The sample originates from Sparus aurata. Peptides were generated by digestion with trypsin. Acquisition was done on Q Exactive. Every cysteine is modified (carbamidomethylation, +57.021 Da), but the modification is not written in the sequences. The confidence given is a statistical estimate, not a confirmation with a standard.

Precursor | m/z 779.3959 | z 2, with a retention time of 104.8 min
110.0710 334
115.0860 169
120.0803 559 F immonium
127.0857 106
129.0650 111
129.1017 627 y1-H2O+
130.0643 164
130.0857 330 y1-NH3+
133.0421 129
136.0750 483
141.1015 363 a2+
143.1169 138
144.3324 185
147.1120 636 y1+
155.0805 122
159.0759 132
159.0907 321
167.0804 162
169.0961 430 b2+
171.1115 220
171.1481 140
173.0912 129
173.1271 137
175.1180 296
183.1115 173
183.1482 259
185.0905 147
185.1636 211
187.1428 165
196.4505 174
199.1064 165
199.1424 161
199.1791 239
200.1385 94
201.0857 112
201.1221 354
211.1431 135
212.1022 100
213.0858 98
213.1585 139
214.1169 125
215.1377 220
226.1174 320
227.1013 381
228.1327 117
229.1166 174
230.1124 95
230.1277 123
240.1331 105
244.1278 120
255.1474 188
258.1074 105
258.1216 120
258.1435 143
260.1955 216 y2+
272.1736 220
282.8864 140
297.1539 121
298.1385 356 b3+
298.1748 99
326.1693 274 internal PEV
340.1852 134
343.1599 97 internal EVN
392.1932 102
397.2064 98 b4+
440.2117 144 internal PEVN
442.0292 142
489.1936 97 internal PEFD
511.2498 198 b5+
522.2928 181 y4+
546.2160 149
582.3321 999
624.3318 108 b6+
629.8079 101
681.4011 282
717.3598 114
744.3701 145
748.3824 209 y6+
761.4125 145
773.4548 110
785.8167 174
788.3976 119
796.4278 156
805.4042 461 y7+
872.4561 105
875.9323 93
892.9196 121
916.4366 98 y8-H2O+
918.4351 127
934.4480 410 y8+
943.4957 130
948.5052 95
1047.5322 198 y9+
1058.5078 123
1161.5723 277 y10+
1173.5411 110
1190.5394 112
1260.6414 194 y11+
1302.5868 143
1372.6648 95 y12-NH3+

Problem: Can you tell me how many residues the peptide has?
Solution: 14 residues.

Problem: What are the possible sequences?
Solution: APEVNIEGPEFDIK
Match confidence: confident

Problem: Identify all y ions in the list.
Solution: y1, y2, y4, y6, y7, y8, y9, y10 and y11.